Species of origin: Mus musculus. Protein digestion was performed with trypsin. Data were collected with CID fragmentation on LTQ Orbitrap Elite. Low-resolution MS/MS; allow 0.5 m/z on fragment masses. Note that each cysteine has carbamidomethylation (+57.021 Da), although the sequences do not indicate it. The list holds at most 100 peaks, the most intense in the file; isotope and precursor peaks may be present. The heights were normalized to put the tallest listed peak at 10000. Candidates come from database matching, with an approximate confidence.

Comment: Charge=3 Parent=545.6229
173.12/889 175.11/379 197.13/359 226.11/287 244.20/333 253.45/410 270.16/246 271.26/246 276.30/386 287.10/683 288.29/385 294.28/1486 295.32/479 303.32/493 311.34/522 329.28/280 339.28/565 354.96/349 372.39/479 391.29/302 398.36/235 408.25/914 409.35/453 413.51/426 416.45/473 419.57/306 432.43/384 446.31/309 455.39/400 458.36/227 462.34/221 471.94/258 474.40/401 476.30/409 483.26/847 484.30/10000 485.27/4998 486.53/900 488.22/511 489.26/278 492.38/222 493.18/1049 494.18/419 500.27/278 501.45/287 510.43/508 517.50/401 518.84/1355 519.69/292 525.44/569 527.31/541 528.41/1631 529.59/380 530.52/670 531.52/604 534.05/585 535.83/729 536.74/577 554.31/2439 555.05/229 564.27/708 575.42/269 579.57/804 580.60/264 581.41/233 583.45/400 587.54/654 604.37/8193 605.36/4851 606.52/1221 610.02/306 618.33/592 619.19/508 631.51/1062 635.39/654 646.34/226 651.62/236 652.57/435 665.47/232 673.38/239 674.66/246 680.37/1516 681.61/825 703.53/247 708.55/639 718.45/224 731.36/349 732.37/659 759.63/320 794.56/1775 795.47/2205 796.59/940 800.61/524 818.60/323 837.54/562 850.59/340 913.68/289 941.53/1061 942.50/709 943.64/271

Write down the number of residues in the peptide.
It has 13 residues.

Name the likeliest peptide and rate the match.
(+43.01)-ENLKAAQEEYIKR (85%)

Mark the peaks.
y2 at 303.32; y3 at 416.45; y4 at 579.57; y5 at 708.55; y6 at 837.54; y7 2+ at 483.26; y8 2+ at 518.84; y9 2+ at 554.31; b1 at 173.12; b2 at 287.10; b4 at 528.41; b4 iso1 at 529.59; y4 iso1 at 580.60

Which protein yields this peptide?
Fructose-bisphosphate aldolase A (Aldoa, P05064), residues 319 to 331 (not unique: other genes encoding it, 1).

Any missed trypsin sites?
The number of missed sites is 2: after K4 and K12.

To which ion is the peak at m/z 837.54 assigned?
That peak, m/z 837.54, is y6: the last 6 residues (EEYIKR), charge 1+.